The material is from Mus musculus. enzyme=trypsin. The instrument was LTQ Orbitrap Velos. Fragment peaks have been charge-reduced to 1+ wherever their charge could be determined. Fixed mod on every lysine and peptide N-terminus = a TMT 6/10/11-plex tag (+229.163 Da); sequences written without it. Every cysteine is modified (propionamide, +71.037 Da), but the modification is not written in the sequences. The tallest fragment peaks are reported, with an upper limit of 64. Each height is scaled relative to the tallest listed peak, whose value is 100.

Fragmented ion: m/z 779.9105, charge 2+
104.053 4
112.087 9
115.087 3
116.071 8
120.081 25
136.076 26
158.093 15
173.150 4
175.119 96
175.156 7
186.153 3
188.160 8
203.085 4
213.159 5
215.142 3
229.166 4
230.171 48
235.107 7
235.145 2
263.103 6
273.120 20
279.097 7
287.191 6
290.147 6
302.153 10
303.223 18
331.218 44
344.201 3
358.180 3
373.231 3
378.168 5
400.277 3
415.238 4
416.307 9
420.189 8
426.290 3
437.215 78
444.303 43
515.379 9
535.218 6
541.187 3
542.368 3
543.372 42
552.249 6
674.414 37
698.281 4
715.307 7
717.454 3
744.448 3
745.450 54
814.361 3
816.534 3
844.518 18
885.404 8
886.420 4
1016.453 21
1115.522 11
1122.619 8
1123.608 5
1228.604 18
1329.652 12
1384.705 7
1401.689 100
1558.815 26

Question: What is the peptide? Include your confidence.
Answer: TLVMAVYDFDR (prob. 99%)

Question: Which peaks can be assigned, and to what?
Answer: 175.119 -> y1, 290.147 -> y2, 437.215 -> y3, 715.307 -> y5, 885.404 -> y7, 1016.453 -> y8, 1115.522 -> y9, 1228.604 -> y10, 331.218 -> b1, 444.303 -> b2, 543.372 -> b3, 674.414 -> b4, 745.450 -> b5, 844.518 -> b6, 1122.619 -> b8, 1384.705 -> b10, 158.093 -> y1-NH3, 273.120 -> y2-NH3, 420.189 -> y3-NH3, 535.218 -> y4-NH3, 698.281 -> y5-NH3, 426.290 -> b2-H2O, 303.223 -> a1, 416.307 -> a2, 515.379 -> a3, 717.454 -> a5, 1558.815 -> p, 203.085 -> int(MA), 213.159 -> int(LV), 235.107 -> int(DF-CO), 263.103 -> int(DF), 279.097 -> int(YD), 302.153 -> int(VMA), 344.201 -> int(LVM), 378.168 -> int(VYD), 415.238 -> int(LVMA), 104.053 -> M immonium, 112.087 -> R-NH3 immonium, 120.081 -> F immonium, 136.076 -> Y immonium, 230.171 -> whole tag

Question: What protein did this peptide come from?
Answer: Synaptotagmin-1 (Syt1, P46096), residues 223 to 233.

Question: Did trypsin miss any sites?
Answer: It has none.

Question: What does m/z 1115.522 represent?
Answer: That's y9 at m/z 1115.522, in other words the last 9 residues (VMAVYDFDR), charge 1+.

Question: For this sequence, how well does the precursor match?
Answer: The theoretical m/z is 779.9105, which gives an error of 0.0 ppm.